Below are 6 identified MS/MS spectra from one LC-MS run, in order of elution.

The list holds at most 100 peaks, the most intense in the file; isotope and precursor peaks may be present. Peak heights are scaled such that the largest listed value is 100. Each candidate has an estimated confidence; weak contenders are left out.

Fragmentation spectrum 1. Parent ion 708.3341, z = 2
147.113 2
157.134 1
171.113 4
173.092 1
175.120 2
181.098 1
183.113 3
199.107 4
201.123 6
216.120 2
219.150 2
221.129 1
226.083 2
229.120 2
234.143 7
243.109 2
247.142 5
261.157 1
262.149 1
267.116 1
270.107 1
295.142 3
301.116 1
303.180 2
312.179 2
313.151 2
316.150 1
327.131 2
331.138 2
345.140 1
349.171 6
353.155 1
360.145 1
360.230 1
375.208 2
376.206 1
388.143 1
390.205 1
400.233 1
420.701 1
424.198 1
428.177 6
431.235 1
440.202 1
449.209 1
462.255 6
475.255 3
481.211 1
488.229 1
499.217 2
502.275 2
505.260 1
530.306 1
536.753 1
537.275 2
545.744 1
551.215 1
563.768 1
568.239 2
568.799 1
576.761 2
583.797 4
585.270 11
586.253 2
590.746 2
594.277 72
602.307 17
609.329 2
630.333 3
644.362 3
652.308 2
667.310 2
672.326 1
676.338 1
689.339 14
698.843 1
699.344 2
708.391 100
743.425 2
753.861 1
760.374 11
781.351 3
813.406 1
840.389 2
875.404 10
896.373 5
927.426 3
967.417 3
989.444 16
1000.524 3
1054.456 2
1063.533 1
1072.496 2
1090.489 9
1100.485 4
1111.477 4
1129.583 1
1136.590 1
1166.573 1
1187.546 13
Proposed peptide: EVPTNDASPAMQR (confident)
Intensity explained: 47%
Peak identities: y11^2+ at 594.277; y5 at 602.307; y9 at 989.444; y6 at 689.339; y11 at 1187.546; y7 at 760.374; y5-17 at 585.270; y8 at 875.404; y10 at 1090.489; int. PTND at 428.177; a2 at 201.123; int. PT at 199.107; int. PT-28 at 171.113; int. PTN-18 at 295.142; y1 at 175.120; int. PTN at 313.151; b2 at 229.120; int. PTNDA at 499.217; y2 at 303.180; y10-18 at 1072.496; y10-18^2+ at 536.753; y4-17 at 488.229; y6-17 at 672.326; int. PT-18 at 181.098; y4 at 505.260; y10^2+ at 545.744; int. NDA at 301.116; int. NDAS at 388.143

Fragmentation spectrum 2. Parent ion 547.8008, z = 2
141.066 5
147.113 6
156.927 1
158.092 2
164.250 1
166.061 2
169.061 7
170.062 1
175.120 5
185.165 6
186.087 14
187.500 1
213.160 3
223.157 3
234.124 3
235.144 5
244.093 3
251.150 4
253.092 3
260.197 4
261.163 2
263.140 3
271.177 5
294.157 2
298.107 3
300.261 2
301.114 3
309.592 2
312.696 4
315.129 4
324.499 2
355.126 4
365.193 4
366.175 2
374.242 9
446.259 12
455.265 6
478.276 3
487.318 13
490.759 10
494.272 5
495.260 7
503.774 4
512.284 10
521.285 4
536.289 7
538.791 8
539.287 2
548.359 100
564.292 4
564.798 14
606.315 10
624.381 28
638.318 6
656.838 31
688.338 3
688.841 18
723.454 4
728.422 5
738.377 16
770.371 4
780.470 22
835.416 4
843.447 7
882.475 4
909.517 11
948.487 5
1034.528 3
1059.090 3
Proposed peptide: ANEGVHINLK (confident)
Intensity explained: 39%
Peak identities: y5 at 624.381; y7 at 780.470; b2 at 186.087; y4 at 487.318; y8-18^2+ at 446.259; y8 at 909.517; y9^2+ at 512.284; y3 at 374.242; prec-18^2+ at 538.791; b2-17 at 169.061; y1 at 147.113; y8^2+ at 455.265; b9 at 948.487; int. HI at 251.150; y6 at 723.454; b3 at 315.129; y9-17^2+ at 503.774; y2 at 260.197; b4-17 at 355.126; int. HIN at 365.193; b8 at 835.416; y5^2+ at 312.696; b3-17 at 298.107; int. HI-28 at 223.157; int. NE at 244.093; int. HINL at 478.276; int. NEG at 301.114; a2 at 158.092; int. GVH at 294.157

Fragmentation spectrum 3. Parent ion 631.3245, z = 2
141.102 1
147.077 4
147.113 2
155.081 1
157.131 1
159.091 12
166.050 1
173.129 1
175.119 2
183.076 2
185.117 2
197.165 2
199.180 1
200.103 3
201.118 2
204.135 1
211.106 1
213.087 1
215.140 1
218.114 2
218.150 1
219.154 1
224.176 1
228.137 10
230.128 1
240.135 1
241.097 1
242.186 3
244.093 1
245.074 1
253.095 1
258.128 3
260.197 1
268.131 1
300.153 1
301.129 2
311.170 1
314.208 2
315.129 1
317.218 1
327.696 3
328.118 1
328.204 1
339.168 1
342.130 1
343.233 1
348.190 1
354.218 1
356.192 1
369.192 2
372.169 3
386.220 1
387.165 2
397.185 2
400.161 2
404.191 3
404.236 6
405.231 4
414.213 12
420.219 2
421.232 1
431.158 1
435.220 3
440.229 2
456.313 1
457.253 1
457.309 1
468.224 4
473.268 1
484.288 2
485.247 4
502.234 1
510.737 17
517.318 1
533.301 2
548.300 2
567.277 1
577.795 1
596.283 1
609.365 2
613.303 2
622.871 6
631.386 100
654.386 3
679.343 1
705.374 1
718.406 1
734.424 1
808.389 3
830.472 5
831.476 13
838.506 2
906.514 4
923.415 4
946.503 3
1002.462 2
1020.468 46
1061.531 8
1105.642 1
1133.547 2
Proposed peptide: KIPDEMLSGGSK (confident)
Intensity explained: 24%
Peak identities: y10 at 1020.468; y10^2+ at 510.737; y9 at 923.415; b2 at 242.186; y8 at 808.389; y5 at 435.220; y6 at 548.300; y1 at 147.113; y11 at 1133.547; y10-18 at 1002.462; int. PDE at 342.130; b2-18 at 224.176; y7 at 679.343; y11^2+ at 567.277; y4 at 348.190

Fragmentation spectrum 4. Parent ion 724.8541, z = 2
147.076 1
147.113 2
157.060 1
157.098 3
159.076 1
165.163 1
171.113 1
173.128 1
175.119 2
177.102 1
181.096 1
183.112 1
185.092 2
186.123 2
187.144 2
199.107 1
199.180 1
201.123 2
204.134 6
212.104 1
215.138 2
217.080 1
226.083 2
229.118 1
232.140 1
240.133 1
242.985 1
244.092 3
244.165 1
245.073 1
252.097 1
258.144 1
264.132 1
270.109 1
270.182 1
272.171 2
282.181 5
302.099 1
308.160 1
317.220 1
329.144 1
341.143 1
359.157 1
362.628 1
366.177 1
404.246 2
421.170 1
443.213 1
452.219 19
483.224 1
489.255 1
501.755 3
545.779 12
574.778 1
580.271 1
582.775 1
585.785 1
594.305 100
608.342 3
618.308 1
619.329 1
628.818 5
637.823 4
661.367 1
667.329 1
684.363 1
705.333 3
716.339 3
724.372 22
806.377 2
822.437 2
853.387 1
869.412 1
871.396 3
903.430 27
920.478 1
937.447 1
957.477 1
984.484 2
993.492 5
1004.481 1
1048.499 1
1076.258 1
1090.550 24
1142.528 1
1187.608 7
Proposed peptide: SSSPPGNVDGFSIGK (confident)
Intensity explained: 61%
Peak identities: y12^2+ at 594.305; y11 at 1090.550; y11^2+ at 545.779; y12 at 1187.608; y2 at 204.134; y10 at 993.492; y13-18^2+ at 628.818; y13^2+ at 637.823; y6 at 608.342; int. SP-28 at 157.098; prec-17^2+ at 716.339; b3-18 at 244.092; y4 at 404.246; y8 at 822.437; int. SI at 201.123; y1 at 147.113; y2-18 at 186.123; int. SP at 185.092; y3 at 317.220; int. PPGNVD at 580.271; b4 at 359.157; b2-18 at 157.060; int. SI-28 at 173.128; int. SI-18 at 183.112; y12-17^2+ at 585.785; int. IG at 171.113; int. PPGN at 366.177; b4-18 at 341.143; int. SIG-18 at 240.133; int. SIG at 258.144; int. NVD at 329.144; a2 at 147.076

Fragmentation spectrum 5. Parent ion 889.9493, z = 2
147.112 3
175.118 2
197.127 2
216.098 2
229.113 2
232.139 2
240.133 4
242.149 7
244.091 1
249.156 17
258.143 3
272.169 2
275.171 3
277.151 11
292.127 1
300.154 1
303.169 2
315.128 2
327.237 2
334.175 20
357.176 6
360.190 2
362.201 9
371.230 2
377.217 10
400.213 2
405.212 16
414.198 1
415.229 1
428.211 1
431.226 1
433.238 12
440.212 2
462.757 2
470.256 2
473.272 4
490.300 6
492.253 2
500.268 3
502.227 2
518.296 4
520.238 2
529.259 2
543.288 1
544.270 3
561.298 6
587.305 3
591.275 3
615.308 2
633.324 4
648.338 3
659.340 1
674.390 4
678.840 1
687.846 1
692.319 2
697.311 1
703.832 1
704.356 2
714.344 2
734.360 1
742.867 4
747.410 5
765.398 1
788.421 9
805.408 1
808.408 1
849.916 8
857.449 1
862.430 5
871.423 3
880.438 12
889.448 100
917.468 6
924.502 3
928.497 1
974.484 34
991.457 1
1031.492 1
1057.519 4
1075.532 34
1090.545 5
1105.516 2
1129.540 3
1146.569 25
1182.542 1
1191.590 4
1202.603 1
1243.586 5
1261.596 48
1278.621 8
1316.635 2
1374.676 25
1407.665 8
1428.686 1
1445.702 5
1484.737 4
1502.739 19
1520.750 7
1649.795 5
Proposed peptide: YLGALDATGENLQASQK (confident)
Intensity explained: 62%
Peak identities: y12 at 1261.596; y10 at 1075.532; y9 at 974.484; y11 at 1146.569; y13 at 1374.676; b3 at 334.175; y15 at 1502.739; a2 at 249.156; b4 at 405.212; y4 at 433.238; b2 at 277.151; a4 at 377.217; y7 at 788.421; y3 at 362.201; int. LQ at 242.149; int. ENL at 357.176; y5 at 561.298; a5 at 490.300; y8 at 917.468; y14 at 1445.702; y12-18 at 1243.586; b9 at 862.430; b5 at 518.296; y6 at 674.390; b6 at 633.324; y15-18^2+ at 742.867; y10-18 at 1057.519; y15-18 at 1484.737; y1 at 147.112; y2-17 at 258.143; y2 at 275.171; y11-17 at 1129.540; y5-17 at 544.270; b6-18 at 615.308; b7 at 704.356; int. SQ at 216.098; y10-18^2+ at 529.259; b11 at 1105.516; y16^2+ at 808.408; int. EN at 244.091; int. ALD at 300.154; b10 at 991.457; y13^2+ at 687.846; y4-18 at 415.229; y14-17 at 1428.686; b8 at 805.408; int. GENL at 414.198; y5-18 at 543.288; y13-18^2+ at 678.840
Looks chimeric with: KEIESTIDDVGVGYPR, 2+, precursor 889.45. Ions: y1 at 175.118; y2 at 272.169; b3 at 371.230; y4 at 492.253; b4 at 500.268; b5 at 587.305; y7 at 747.410; y10 at 1090.545; y11 at 1191.590; y12 at 1278.621; y13 at 1407.665; y14 at 1520.750; y15 at 1649.795

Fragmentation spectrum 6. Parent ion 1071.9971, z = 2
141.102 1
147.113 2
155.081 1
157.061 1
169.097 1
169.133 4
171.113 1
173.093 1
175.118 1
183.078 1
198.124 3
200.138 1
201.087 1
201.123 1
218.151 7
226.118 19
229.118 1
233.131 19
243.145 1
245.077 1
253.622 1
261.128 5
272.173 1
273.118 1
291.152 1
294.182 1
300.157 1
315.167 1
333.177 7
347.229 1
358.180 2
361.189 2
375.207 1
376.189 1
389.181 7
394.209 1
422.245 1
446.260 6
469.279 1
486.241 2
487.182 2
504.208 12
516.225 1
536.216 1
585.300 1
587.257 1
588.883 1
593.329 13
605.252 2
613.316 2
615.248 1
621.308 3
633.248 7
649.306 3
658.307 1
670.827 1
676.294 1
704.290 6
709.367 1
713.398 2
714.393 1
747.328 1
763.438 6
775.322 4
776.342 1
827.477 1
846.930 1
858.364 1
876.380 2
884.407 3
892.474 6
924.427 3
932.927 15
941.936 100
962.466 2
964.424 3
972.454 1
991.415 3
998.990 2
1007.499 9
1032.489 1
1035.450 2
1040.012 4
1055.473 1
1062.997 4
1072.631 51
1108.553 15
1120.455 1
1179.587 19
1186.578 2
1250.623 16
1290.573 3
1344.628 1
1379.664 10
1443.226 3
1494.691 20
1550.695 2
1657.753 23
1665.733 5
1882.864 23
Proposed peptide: M(ox)LPQYDEAATDEGIFLDAK (confident)
Intensity explained: 77%
Peak identities: y17^2+ at 941.936; y17 at 1882.864; y15 at 1657.753; y14 at 1494.691; a2 at 233.131; int. PQ at 226.118; y11 at 1179.587; y12 at 1250.623; y17-18^2+ at 932.927; y10 at 1108.553; y5 at 593.329; int. PQYD at 504.208; y13 at 1379.664; y9 at 1007.499; int. PQY at 389.181; y2 at 218.151; y3 at 333.177; int. PQYDE at 633.248; y7 at 763.438; y4 at 446.260; y8 at 892.474; int. PQYDEA at 704.290; b2 at 261.128; prec-18^2+ at 1062.997; y16-18^2+ at 884.407; int. PQ-28 at 198.124; b5 at 649.306; a5 at 621.308; b8 at 964.424; b4 at 486.241; b14 at 1550.695; y1 at 147.113; b3 at 358.180; b9 at 1035.450; b3-64 at 294.182; y3-18 at 315.167; int. EGI at 300.157; int. FLD at 376.189; b5-64 at 585.300; int. GI at 171.113; int. AT-18 at 155.081; int. AT at 173.093; int. EA at 201.087; int. DE at 245.077; y2-18 at 200.138; int. LD at 229.118; int. EA-18 at 183.078; y2-17 at 201.123

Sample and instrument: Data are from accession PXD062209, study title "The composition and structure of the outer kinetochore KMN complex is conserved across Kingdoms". Origin (species): Arabidopsis thaliana. Conditions of this sample: material: cell suspension culture; extract: GSrhino affinity purification, on-bead digest. The sample was digested using trypsin. MS instrument: Q Exactive.